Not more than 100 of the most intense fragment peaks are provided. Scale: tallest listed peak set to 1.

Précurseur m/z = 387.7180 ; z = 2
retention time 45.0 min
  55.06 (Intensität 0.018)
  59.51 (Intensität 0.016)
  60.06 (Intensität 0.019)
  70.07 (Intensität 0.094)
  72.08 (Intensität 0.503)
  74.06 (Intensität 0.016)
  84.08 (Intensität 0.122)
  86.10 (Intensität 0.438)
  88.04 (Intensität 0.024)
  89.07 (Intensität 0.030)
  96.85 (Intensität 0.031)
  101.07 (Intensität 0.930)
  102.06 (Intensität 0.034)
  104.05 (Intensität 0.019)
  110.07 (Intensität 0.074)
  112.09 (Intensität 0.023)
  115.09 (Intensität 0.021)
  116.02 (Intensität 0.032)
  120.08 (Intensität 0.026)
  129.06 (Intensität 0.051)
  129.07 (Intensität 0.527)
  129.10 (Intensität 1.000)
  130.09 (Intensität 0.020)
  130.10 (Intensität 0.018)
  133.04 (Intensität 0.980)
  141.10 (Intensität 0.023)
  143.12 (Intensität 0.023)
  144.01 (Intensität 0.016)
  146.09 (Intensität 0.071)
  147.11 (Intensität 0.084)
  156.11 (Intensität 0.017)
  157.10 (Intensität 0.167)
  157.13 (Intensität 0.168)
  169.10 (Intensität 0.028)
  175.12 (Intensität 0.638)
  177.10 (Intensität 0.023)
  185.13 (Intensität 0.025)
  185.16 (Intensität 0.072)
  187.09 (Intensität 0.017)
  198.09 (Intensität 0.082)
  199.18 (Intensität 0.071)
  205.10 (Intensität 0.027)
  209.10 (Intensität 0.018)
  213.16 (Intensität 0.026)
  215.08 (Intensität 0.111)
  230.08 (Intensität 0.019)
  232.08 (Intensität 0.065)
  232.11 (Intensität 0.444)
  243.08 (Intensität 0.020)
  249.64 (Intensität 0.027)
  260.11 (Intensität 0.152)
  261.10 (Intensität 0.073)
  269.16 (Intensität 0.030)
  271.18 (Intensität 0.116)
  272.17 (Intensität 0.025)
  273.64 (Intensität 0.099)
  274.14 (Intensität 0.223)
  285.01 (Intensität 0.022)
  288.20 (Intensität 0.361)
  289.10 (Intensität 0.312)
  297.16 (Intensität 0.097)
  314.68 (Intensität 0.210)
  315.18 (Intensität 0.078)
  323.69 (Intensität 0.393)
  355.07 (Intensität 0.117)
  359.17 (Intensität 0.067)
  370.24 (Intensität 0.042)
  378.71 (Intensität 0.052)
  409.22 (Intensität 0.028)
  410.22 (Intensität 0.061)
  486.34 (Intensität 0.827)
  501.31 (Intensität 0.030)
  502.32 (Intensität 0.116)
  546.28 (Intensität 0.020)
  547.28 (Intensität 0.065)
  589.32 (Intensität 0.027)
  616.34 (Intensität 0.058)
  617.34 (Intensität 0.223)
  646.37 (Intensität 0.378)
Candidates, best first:
  GAC(cam)VVLR - 70%
  something else - 30%
Observed mass: 773.421 Da
Fragment annotation: immonium C(cam) 133.04; a2 101.07; y4 486.34; y1 175.12; b2 129.07; immonium V 72.08; int C(cam)V-28 232.11; immonium L/I 86.10; y5^2 323.69; y5 646.37; y2 288.20; b3 289.10; int C(cam)V 260.11; y2-17 271.18; y5-17^2 315.18; a3 261.10; int VL-28 185.16; int C(cam)VV 359.17; int AC(cam) 232.08; parent-18^2 378.71; y3-17 370.24; int VL 213.16; immonium R-17 112.09

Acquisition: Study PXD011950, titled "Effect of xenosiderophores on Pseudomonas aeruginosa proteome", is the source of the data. The sample was taken from Pseudomonas aeruginosa PAO1. Conditions of this sample: strain: PAO1; material: cell lysate; medium: iron-starvation medium. Digest: trypsin. The mass spectrometer used for acquisition was Q Exactive.